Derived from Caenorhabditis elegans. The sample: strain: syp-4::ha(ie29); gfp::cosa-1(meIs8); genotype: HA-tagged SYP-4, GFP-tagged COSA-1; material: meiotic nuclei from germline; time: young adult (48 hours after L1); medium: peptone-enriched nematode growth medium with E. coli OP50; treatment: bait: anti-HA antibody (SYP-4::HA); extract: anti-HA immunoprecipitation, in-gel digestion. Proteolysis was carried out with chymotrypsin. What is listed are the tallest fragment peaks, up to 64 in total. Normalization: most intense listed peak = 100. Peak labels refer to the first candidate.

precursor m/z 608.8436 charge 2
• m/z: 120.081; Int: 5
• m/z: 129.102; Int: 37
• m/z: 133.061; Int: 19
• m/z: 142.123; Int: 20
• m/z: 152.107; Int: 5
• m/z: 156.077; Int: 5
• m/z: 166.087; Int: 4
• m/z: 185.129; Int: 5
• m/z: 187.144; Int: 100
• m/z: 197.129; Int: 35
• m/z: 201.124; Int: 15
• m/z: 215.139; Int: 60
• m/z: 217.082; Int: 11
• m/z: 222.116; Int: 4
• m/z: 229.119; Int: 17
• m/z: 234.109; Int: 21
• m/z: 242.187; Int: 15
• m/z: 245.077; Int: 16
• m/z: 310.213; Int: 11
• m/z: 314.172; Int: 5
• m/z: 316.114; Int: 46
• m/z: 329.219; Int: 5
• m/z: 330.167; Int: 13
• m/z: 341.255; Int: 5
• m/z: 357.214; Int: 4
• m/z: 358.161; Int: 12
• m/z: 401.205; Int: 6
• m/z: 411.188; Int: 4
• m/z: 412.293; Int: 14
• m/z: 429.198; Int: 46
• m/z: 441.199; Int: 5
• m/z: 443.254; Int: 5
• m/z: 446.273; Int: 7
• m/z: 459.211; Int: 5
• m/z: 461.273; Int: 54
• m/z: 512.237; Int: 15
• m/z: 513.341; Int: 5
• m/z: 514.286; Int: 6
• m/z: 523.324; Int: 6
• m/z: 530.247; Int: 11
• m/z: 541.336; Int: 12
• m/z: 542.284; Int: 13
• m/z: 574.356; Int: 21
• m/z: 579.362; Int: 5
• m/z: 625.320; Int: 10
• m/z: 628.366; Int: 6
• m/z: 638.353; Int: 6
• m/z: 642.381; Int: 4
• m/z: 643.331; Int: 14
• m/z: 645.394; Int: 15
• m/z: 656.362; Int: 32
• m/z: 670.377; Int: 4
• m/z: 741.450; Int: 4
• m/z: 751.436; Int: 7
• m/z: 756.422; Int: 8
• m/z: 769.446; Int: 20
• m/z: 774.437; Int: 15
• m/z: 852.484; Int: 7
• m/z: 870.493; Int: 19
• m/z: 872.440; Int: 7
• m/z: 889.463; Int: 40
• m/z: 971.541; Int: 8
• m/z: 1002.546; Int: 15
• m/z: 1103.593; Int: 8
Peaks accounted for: 133.061 = y1, 234.109 = y2, 461.273 = y4, 574.356 = y5, 645.394 = y6, 774.437 = y7, 889.463 = y8, 1002.546 = y9, 1103.593 = y10, 215.139 = b2, 443.254 = b4, 643.331 = b6, 756.422 = b7, 217.082 = y2-NH3, 628.366 = y6-NH3, 872.440 = y8-NH3, 197.129 = b2-H2O, 310.213 = b3-H2O, 625.320 = b6-H2O, 187.144 = a2, 185.129 = internal AI, 201.124 = internal VT, 229.119 = internal LD, 242.187 = internal IK, 245.077 = internal DE, 314.172 = internal EAI, 316.114 = internal DEA, 329.219 = internal KVT, 330.167 = internal TLD, 341.255 = internal IKV, 358.161 = internal LDE, 412.293 = internal AIKV, 429.198 = internal LDEA, 459.211 = internal TLDE
Proposed peptide: ITLDEAIKVTN (0.99)
Formula: C53H93N13O19
Calculated monoisotopic mass: 1215.6711 Da
Precursor mass error: +1.3 ppm
Cleavages seen: 9 of 10
Protein match: V-type proton ATPase subunit D (vha-14, P34462)
Protein positions: 158-168
Observed mass: 1215.673 Da
Order not shown by the fragments: K8-V9